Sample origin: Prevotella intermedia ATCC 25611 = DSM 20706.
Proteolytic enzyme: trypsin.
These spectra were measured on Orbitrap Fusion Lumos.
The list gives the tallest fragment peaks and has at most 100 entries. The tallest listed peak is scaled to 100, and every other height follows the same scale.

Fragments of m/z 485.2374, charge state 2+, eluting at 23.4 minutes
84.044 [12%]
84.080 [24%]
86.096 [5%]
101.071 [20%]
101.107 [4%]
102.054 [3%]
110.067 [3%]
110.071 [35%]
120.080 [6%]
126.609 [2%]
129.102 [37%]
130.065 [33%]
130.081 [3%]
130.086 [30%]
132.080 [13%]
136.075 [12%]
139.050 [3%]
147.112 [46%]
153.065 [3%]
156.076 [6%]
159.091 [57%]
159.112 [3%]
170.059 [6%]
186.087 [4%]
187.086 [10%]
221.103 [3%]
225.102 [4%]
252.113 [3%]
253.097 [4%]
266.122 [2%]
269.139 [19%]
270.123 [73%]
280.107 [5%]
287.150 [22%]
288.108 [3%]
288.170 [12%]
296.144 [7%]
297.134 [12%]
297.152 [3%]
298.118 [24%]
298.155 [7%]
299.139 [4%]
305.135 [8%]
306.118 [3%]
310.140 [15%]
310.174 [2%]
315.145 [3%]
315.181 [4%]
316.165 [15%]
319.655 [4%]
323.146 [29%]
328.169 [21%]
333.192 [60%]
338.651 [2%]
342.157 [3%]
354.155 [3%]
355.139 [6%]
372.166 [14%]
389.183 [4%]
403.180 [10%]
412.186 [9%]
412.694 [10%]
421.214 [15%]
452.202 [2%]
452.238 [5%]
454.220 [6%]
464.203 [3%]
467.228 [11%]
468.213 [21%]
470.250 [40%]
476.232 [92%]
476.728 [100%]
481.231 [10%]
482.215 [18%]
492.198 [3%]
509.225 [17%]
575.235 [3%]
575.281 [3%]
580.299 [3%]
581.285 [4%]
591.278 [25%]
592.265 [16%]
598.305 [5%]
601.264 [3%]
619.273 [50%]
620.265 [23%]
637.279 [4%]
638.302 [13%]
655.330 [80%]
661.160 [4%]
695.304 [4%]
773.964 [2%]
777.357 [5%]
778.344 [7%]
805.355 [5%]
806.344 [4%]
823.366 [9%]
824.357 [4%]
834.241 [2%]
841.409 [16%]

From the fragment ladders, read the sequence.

Converting the precursor at m/z 485.2374 (2+) to neutral mass gives 968.460 Da.

For the y series, read from the C-terminus and start from water plus a proton (19.018):
y1 147.112: +128.094 = K
y2 333.192: +186.080 = W
y3 470.250: +137.058 = H
y4 598.305: +128.055 = Q
y5 655.330: +57.025 = G
y6 841.409: +186.079 = W
What is left from the last y ion to MH+: 128.06 = Q

The b ladder begins at 1.007 (a proton) and is read from the N-terminus:
b2 315.145: +314.138 = possibly Q + W (order not shown)
b3 372.166: +57.021 = G
b5 637.279: +265.113 = possibly H + Q (order not shown)
b6 823.366: +186.087 = W
End of the b ladder to MH+ - H2O: 128.09 = K

The matching peptide is QWGQHWK; 968.462 Da is its calculated mass.

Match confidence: secure
Peak annotations:
  476.728 precursor-NH3++
  476.232 precursor-H2O++
  655.330 y5
  333.192 y2
  159.091 immonium W
  619.273 b5-H2O
  147.112 y1
  470.250 y3
  129.102 y1-H2O
  110.071 immonium H
  130.086 y1-NH3
  323.146 int GQH
  298.118 b2-NH3
  84.080 immonium K-NH3
  287.150 a2
  328.169 y5++
  101.071 a1
  482.215 b4-H2O
  509.225 int WGQH
  841.409 y6
  316.165 y2-NH3
  310.140 b5-H2O++
  372.166 b3
  638.302 y5-NH3
  297.134 b2-H2O
  84.044 immonium Q-NH3
  412.694 y6-NH3++
  403.180 b6-H2O++
  823.366 b6
  412.186 b6++
  355.139 b3-NH3
  805.355 b6-H2O
  598.305 y4
  452.238 y3-H2O
  315.181 y2-H2O
  637.279 b5
  319.655 y5-NH3++
  101.107 immonium K
  581.285 y4-NH3
  186.087 int GQ
  806.344 b6-NH3
  315.145 b2
  354.155 b3-H2O
  580.299 y4-H2O
  452.202 int QHW
  266.122 int QH